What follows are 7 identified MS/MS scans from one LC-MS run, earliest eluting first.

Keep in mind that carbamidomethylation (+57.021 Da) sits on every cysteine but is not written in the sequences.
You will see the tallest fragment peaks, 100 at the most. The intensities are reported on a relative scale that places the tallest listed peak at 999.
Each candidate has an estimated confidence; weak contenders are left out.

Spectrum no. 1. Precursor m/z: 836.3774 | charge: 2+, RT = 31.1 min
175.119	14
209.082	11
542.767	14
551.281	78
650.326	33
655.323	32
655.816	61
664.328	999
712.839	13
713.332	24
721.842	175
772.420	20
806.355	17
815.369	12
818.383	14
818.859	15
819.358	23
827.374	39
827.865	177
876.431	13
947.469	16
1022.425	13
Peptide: NDDPEHASRPFSGSR
Est. probability: 90%
Mass error: +0.3 ppm; Backbone bonds with an ion: 5 of 14
Assignments: 175.119 (y1); 650.326 (y6); 551.281 (y10^2); 664.328 (y12^2); 721.842 (y13^2); 1022.425 (b9); 876.431 (y8-NH3); 947.469 (y9-NH3); 542.767 (y10-NH3^2); 655.323 (y12-H2O^2); 655.816 (y12-NH3^2); 712.839 (y13-H2O^2); 713.332 (y13-NH3^2); 827.374 (precursor-H2O^2); 827.865 (precursor-NH3^2)

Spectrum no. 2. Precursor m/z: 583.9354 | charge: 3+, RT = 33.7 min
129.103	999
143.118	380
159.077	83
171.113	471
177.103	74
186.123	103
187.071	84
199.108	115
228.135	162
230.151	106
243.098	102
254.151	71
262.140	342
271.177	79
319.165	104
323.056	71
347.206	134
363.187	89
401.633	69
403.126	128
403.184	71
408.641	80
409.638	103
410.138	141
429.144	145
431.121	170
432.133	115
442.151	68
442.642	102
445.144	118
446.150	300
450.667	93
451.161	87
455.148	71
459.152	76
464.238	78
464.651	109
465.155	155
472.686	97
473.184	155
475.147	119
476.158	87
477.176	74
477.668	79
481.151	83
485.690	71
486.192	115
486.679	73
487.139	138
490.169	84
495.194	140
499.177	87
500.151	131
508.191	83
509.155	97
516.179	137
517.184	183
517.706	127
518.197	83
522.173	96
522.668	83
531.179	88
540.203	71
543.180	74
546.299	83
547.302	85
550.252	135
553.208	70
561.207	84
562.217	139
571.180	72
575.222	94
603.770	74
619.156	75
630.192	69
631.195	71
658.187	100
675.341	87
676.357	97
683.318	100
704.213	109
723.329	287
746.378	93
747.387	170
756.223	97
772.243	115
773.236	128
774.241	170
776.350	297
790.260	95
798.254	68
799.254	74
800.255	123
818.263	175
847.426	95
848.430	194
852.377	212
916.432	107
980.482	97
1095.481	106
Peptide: TPGEAAQDKEGMQTMR
Est. probability: 90%
Mass error: +1.3 ppm; Backbone bonds with an ion: 5 of 15
Assignments: 723.329 (y6); 852.377 (y7); 683.318 (y12^2); 776.350 (y14^2); 550.252 (y15^3); 199.108 (b2); 603.770 (y10-NH3^2); 171.113 (a2); 228.135 (a3)
Looks chimeric with: DAMTAEGTVNR [z=2] - 187.071 (b2); 546.299 (y5); 675.341 (y6); 746.378 (y7); 847.426 (y8)

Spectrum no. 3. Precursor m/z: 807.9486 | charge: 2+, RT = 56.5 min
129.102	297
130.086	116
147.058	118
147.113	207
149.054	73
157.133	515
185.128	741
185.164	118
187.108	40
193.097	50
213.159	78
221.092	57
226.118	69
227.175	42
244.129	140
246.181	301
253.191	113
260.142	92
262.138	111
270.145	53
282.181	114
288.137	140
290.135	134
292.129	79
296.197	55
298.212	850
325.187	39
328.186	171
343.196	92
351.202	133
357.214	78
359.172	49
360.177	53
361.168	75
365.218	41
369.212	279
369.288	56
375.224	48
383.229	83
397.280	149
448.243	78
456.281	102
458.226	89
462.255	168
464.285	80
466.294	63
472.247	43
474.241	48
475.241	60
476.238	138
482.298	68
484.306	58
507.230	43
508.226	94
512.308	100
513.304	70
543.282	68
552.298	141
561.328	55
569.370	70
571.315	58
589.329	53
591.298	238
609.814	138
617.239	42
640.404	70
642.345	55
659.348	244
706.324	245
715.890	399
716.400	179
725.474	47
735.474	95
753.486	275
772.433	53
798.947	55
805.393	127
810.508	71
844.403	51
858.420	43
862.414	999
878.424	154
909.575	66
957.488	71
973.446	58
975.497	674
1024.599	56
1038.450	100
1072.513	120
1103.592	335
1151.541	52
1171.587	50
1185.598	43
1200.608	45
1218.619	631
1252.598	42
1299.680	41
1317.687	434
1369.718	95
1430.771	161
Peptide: AIIVDKLGVDESEVK
Est. probability: 99%
Mass error: -3.1 ppm; Backbone bonds with an ion: 14 of 14
Assignments: 147.113 (y1); 246.181 (y2); 375.224 (y3); 462.255 (y4); 591.298 (y5); 706.324 (y6); 805.393 (y7); 862.414 (y8); 975.497 (y9); 1103.592 (y10); 552.298 (y10^2); 1218.619 (y11); 609.814 (y11^2); 1317.687 (y12); 659.348 (y12^2); 1430.771 (y13); 715.890 (y13^2); 772.433 (y14^2); 185.128 (b2); 298.212 (b3); 397.280 (b4); 512.308 (b5); 640.404 (b6); 753.486 (b7); 810.508 (b8); 909.575 (b9); 1024.599 (b10); 1369.718 (b13); 129.102 (y1-H2O); 130.086 (y1-NH3); 357.214 (y3-H2O); 844.403 (y8-H2O); 957.488 (y9-H2O); 1200.608 (y11-H2O); 1299.680 (y12-H2O); 735.474 (b7-H2O); 157.133 (a2); 369.288 (a4); 798.947 (precursor-H2O^2); 185.164 (int IV-CO); 213.159 (int IV); 227.175 (int II); 244.129 (int DK); 328.186 (int IVD); 343.196 (int VDK); 456.281 (int IVDK)

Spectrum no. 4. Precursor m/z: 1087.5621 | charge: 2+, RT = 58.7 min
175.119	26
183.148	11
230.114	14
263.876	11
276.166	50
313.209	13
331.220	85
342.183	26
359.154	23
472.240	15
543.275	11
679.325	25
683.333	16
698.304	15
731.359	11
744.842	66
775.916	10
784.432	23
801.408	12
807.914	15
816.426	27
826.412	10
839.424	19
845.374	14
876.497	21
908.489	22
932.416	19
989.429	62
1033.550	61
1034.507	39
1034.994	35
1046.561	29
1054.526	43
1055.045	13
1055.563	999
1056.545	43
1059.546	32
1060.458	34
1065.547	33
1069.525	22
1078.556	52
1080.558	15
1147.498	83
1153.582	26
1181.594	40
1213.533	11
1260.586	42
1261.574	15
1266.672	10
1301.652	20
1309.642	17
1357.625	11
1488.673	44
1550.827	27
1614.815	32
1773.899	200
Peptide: TQELAPGQSQILTM(ox)TIDRR
Est. probability: 90%
Mass error: -3.0 ppm; Backbone bonds with an ion: 8 of 18
Assignments: 175.119 (y1); 331.220 (y2); 816.426 (y14^2); 908.489 (y16^2); 230.114 (b2); 359.154 (b3); 472.240 (b4); 543.275 (b5); 1153.582 (b11); 1266.672 (b12); 313.209 (y2-H2O); 1614.815 (y14-NH3); 784.432 (y14-CH4SO^2); 807.914 (y14-NH3^2); 1055.563 (precursor-CH4SO^2); 1078.556 (precursor-H2O^2)

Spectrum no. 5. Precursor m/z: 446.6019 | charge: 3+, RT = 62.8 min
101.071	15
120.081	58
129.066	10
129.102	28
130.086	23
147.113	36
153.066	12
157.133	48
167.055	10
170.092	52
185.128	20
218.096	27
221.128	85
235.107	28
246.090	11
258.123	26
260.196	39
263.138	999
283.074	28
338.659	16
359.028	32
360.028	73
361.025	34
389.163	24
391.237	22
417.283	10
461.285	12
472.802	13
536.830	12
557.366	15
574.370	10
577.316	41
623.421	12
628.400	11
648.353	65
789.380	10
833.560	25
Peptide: TFQQPLHIILK
Est. probability: 90%
Mass error: -2.1 ppm; Backbone bonds with an ion: 4 of 10
Assignments: 147.113 (y1); 260.196 (y2); 623.421 (y5); 833.560 (y7); 417.283 (y7^2); 129.102 (y1-H2O); 130.086 (y1-NH3); 472.802 (y8-NH3^2); 536.830 (y9-NH3^2); 221.128 (a2); 101.071 (Imm-Q); 120.081 (Imm-F)

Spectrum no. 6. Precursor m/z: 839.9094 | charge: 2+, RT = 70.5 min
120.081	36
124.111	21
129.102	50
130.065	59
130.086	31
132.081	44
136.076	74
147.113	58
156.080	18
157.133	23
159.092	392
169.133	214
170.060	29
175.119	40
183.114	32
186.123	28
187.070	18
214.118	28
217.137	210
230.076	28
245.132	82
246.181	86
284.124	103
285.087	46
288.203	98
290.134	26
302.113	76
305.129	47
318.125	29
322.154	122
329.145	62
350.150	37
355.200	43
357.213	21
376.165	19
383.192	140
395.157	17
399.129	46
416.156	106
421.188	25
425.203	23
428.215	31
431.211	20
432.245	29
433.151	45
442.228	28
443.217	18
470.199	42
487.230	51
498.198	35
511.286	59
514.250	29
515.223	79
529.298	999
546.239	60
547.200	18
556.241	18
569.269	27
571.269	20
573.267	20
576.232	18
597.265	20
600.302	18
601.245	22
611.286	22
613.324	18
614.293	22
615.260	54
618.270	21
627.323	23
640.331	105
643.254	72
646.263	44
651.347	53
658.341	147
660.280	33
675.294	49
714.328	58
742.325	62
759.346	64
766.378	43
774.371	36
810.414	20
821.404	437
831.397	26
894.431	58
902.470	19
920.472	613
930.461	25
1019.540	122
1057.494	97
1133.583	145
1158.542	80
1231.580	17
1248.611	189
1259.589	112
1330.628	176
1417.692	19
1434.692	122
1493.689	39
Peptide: LMWDNVVYEPGEVK
Est. probability: 99%
Mass error: -1.8 ppm; Backbone bonds with an ion: 11 of 13
Assignments: 147.113 (y1); 246.181 (y2); 432.245 (y4); 529.298 (y5); 658.341 (y6); 821.404 (y7); 920.472 (y8); 1019.540 (y9); 1133.583 (y10); 1248.611 (y11); 1434.692 (y12); 245.132 (b2); 431.211 (b3); 546.239 (b4); 660.280 (b5); 759.346 (b6); 129.102 (y1-H2O); 130.086 (y1-NH3); 357.213 (y3-H2O); 511.286 (y5-H2O); 640.331 (y6-H2O); 902.470 (y8-H2O); 1231.580 (y11-NH3); 774.371 (y13-H2O^2); 643.254 (b5-NH3); 742.325 (b6-NH3); 217.137 (a2); 831.397 (precursor-NH3^2); 186.123 (int NV-CO); 187.070 (int GE); 214.118 (int NV); 230.076 (int DN); 284.124 (int EPG); 290.134 (int MW-CO); 302.113 (int WD); 318.125 (int MW); 329.145 (int DNV); 383.192 (int PGEV); 416.156 (int WDN); 428.215 (int DNVV); 433.151 (int MWD); 515.223 (int WDNV); 547.200 (int MWDN); 136.076 (Imm-Y); 159.092 (Imm-W)
Looks chimeric with: WYATTYQDFTDLR [z=2] - 175.119 (y1); 288.203 (y2); 350.150 (b2); 421.188 (b3); 651.347 (y5); 766.378 (y6); 894.431 (y7); 1057.494 (y8); 1158.542 (y9); 1259.589 (y10); 1330.628 (y11); 1493.689 (y12)

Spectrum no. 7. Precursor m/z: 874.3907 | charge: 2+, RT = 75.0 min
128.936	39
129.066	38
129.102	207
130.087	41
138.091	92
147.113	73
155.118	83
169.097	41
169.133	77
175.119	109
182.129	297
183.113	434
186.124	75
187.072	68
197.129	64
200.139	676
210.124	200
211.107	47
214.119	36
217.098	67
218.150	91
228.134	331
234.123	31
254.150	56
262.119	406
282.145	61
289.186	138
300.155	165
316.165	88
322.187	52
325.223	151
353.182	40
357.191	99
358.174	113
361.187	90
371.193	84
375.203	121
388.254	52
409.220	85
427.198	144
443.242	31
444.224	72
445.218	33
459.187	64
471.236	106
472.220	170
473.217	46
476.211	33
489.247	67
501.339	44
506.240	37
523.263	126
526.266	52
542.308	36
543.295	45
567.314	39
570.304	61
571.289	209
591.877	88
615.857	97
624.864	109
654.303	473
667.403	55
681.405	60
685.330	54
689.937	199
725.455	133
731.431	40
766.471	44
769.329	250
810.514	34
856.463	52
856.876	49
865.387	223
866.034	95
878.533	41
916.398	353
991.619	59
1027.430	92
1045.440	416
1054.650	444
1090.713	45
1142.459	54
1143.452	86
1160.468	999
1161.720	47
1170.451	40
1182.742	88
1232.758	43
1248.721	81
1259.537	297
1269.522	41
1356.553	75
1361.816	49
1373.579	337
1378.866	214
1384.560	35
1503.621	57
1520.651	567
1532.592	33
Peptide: QVFNVDEFDMNSFR
Est. probability: 99%
Mass error: -0.2 ppm; Backbone bonds with an ion: 12 of 13
Assignments: 175.119 (y1); 322.187 (y2); 409.220 (y3); 523.263 (y4); 654.303 (y5); 769.329 (y6); 916.398 (y7); 1045.440 (y8); 1160.468 (y9); 1259.537 (y10); 1373.579 (y11); 1520.651 (y12); 228.134 (b2); 375.203 (b3); 489.247 (b4); 506.240 (y4-NH3); 1027.430 (y8-H2O); 1142.459 (y9-H2O); 1356.553 (y11-NH3); 1503.621 (y12-NH3); 210.124 (b2-H2O); 211.107 (b2-NH3); 357.191 (b3-H2O); 358.174 (b3-NH3); 471.236 (b4-H2O); 472.220 (b4-NH3); 570.304 (b5-H2O); 571.289 (b5-NH3); 685.330 (b6-H2O); 200.139 (a2); 865.387 (precursor-H2O^2); 186.124 (int NV-CO); 214.119 (int NV); 234.123 (int FN-CO); 262.119 (int FN); 361.187 (int VFN); 476.211 (int FNVD)
Looks chimeric with: EGIAPVKPILTELVAAK [z=2] - 147.113 (y1); 187.072 (b2); 218.150 (y2); 289.186 (y3); 300.155 (b3); 371.193 (b4); 388.254 (y4); 501.339 (y5); 567.314 (b6); 731.431 (y7); 1054.650 (y10); 1182.742 (y11); 1248.721 (b12); 1378.866 (y13)

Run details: The sample was taken from Segatella baroniae B14. The protease used was trypsin. MS instrument: Q Exactive HF | fragmentation: HCD.